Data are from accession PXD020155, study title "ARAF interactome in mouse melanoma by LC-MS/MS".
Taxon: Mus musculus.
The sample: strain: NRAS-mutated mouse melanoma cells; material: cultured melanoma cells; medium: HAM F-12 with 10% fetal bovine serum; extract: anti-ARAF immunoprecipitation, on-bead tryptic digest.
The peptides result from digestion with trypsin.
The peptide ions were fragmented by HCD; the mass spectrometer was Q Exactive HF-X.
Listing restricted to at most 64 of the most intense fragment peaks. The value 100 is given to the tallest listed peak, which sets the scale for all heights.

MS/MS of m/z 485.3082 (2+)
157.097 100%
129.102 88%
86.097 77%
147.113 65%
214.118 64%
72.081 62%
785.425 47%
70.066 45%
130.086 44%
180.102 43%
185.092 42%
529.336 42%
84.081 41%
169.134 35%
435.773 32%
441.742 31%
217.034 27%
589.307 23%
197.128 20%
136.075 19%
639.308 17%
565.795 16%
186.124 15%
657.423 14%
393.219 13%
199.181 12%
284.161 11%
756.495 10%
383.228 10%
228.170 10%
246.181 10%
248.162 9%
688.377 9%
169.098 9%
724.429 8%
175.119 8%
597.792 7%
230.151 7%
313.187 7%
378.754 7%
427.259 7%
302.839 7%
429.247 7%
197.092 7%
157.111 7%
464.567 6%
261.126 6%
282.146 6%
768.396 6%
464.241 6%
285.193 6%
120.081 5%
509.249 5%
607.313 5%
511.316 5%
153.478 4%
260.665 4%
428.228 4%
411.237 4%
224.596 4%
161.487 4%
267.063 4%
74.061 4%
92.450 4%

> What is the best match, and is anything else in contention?
- VNVKPSVVK | 99%

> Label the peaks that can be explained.
129.102,y1-H2O
147.113,y1
214.118,b2
72.081,immonium V
70.066,immonium P
130.086,y1-NH3
529.336,y5
84.081,immonium K-NH3
435.773,y8++
186.124,a2
657.423,y6
284.161,internal-PSV
756.495,y7
383.228,internal-PSVV
228.170,y2-H2O
246.181,y2
724.429,b7
313.187,b3
378.754,y7++
427.259,y8-NH3++
197.092,b2-NH3
285.193,a3
260.665,b5-H2O++

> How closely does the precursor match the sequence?
Computed m/z 485.3082, giving 0.0 ppm error.

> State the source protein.
Zinc finger CCCH domain-containing protein 11A (Zc3h11a, Q6NZF1), residues 633 to 641.

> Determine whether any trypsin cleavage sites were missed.
No missed sites.